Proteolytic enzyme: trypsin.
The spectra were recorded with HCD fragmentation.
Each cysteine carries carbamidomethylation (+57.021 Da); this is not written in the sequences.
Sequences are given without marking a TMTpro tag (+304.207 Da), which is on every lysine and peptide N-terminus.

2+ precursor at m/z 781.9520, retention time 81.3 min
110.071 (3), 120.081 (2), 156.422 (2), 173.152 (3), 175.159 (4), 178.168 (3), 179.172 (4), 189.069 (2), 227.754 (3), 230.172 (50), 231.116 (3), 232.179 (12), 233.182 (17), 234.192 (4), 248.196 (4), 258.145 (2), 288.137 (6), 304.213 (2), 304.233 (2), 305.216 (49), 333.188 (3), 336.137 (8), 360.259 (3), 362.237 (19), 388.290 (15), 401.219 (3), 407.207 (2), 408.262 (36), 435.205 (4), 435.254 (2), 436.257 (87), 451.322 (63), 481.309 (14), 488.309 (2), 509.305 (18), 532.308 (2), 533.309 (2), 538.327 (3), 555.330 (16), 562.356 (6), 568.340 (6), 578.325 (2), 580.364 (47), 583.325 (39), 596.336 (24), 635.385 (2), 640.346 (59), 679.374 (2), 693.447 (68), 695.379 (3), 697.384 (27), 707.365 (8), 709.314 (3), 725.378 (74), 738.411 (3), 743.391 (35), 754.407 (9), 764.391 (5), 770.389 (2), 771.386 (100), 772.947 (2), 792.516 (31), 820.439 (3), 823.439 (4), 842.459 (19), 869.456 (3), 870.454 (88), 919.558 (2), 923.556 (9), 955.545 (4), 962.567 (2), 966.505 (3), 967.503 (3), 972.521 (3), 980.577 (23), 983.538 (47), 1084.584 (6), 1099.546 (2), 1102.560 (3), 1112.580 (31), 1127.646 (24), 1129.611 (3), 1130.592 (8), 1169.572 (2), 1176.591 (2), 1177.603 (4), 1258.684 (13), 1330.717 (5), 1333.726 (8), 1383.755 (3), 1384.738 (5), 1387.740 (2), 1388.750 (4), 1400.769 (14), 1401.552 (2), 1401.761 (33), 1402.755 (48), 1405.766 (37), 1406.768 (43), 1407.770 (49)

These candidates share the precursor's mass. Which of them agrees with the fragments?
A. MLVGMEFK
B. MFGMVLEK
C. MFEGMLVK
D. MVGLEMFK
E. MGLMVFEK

Option: B; peptide: MFGMVLEK. Matched b and y ions per candidate: 4 for A, 14 for B, 6 for C, 4 for D and 6 for E.

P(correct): 0.99
Fragment assignments: imm F (120.081) | internal-GM (189.069) | internal-MV (231.116) | internal-GMV (288.137) | whole tag (305.216) | internal-FGM (336.137) | internal-GMVL (401.219) | a1 (408.262) | internal-FGMV (435.205) | b1 (436.257) | y1 (451.322) | a2 (555.330) | y2-H2O (562.356) | y2 (580.364) | b2 (583.325) | b3 (640.346) | y3 (693.447) | a4 (743.391) | b4 (771.386) | precursor-H2O^2+ (772.947) | y4 (792.516) | a5 (842.459) | b5 (870.454) | y5 (923.556) | a6 (955.545) | y6-H2O (962.567) | y6 (980.577) | b6 (983.538) | a7 (1084.584) | b7 (1112.580) | y7 (1127.646)